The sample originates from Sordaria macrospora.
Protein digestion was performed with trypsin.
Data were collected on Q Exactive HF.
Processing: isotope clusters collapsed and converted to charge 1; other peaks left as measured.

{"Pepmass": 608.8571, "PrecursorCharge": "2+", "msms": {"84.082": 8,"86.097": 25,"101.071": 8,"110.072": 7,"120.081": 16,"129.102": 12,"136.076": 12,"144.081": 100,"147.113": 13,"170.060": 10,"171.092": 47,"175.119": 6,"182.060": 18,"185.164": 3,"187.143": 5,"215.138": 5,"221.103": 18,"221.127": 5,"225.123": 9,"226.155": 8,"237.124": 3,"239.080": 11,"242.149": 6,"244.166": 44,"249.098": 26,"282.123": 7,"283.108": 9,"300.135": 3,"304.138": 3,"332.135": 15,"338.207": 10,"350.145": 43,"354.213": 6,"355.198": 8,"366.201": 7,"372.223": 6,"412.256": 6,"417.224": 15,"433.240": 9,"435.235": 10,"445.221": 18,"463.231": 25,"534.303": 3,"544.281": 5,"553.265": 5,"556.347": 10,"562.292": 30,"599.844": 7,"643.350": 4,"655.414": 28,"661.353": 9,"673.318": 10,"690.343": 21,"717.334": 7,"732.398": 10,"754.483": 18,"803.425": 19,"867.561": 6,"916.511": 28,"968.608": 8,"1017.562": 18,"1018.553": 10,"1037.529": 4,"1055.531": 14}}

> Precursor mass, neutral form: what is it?
1215.700 Da, where the mass equals 2 times (m/z − 1.00728).

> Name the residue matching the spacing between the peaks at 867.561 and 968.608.
Spacing 101.047 -> threonine (T), residue mass 101.048.

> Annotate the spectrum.
147.11 y1 +K | 244.17 y2 +P | 372.22 y3 +Q | 556.35 y5 +AL | 655.41 y6 +V | 754.48 y7 +V | 867.56 y8 +L | 968.61 y9 +T | 249.10 b2 +[-17.0265]-QH | 350.15 b3 +T | 463.23 b4 +L | 562.29 b5 +V | 732.40 b7 +VA | 129.10 y1-H2O | 226.16 y2-H2O | 354.21 y3-H2O | 355.20 y3-NH3 | 332.14 b3-H2O | 445.22 b4-H2O | 544.28 b5-H2O | 643.35 b6-H2O | 221.10 a2 | 435.24 a4 | 534.30 a5 | 599.84 p-H2O 2+ | 187.14 TL-CO internal | 215.14 TL internal | 242.15 LQ internal | 412.26 VALQ internal | 84.08 immonium K-NH3 | 86.10 immonium L/I | 101.07 immonium Q | 110.07 immonium H

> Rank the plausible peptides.
  [-17.0265]-QHTLVVALQPK - 99%

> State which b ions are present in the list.
b2, b3, b4, b5 and b7.

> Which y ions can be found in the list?
y1, y2, y3, y5, y6, y7, y8 and y9.